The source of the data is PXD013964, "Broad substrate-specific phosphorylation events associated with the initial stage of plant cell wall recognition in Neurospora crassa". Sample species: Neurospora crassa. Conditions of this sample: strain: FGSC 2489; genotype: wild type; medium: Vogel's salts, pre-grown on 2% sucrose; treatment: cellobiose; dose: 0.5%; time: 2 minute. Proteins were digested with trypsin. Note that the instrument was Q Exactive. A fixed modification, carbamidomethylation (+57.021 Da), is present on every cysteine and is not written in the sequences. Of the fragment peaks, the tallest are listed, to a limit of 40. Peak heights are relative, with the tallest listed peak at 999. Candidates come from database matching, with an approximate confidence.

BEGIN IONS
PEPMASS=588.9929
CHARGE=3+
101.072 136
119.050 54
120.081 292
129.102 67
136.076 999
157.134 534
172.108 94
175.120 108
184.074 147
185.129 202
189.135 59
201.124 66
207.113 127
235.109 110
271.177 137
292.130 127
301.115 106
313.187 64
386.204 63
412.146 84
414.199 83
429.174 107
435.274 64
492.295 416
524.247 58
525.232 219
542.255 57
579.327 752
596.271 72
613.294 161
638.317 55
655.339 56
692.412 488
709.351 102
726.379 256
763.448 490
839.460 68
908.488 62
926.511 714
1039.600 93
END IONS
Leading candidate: AIQGENIIYALSGFVR[+14.0157] (prob. 90%)
Modified residues: methylation on R16
Molecular formula: C81H129N21O23
Monoisotopic mass: 1763.9570 Da
Bonds covered: 11 of 15
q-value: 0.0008
Protein match: Small ribosomal subunit protein eS21 (crp-7, O93798)
Protein's organism: Neurospora crassa
Residues whose order the peaks leave open: A1-I2, G4-N6, F14-V15
Peak identities: y1 189.14; y3 435.27; y4 492.30; y5 579.33; y6 692.41; y7 763.45; y8 926.51; y9 1039.60; b2 185.13; b3 313.19; b6 613.29; b7 726.38; b8 839.46; y1-NH3 172.11; y2-NH3 271.18; b6-NH3 596.27; b7-NH3 709.35; a2 157.13; internal LS 201.12; internal YA-CO 207.11; internal YA 235.11; internal SGF 292.13; internal GEN 301.12; internal GENI 414.20; internal QGEN 429.17; Q immonium 101.07; F immonium 120.08; Y immonium 136.08